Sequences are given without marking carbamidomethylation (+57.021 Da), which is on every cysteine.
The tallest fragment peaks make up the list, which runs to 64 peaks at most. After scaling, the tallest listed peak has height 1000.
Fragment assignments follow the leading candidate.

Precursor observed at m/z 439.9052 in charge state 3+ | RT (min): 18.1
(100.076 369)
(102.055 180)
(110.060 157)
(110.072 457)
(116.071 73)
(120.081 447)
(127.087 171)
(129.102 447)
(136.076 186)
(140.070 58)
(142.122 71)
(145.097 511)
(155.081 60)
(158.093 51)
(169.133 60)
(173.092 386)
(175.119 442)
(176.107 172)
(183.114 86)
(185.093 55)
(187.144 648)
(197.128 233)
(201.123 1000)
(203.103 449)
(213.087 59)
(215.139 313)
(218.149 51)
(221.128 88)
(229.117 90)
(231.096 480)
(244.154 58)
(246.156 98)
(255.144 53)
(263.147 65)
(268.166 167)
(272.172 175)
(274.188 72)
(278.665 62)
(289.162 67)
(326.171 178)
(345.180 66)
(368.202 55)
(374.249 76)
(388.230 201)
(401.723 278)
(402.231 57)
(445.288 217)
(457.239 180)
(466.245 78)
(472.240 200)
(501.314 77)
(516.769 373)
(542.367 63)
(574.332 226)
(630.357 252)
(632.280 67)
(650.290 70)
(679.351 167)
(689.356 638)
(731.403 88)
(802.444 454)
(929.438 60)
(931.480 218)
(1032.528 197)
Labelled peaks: immonium E = 102.055, a2 = 145.097, b2-H2O = 155.081, y1-NH3 = 158.093, b2 = 173.092, y1 = 175.119, y2 = 246.156, b3-H2O = 268.166, y5-H2O^2 = 278.665, y6^2 = 345.180, y3 = 374.249, y7^2 = 401.723, y4 = 445.288, y8-H2O^2 = 457.239, y8^2 = 466.245, y9^2 = 516.769, y5 = 574.332, y6 = 689.356, y7 = 802.444, y8 = 931.480, y9 = 1032.528
Interpretation: ATITEIDEAKAR
Certainty: 99%
Could also be: n/a
Modified residues: none; Molecular formula: C55H96N16O21; Monoisotopic mass: 1316.6936 Da; Backbone bonds with an ion: 10 of 11; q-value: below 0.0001; Residues the ladder does not order: A1-T2

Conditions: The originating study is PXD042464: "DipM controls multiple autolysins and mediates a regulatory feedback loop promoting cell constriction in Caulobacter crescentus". Sample organism: Caulobacter vibrioides. Recorded for this sample: strain: NA1000 derivative; material: cells; extract: anti-FLAG co-immunoprecipitation after formaldehyde crosslinking. Protease used: trypsin. Spectra from Q Exactive Plus, fragmentation method HCD.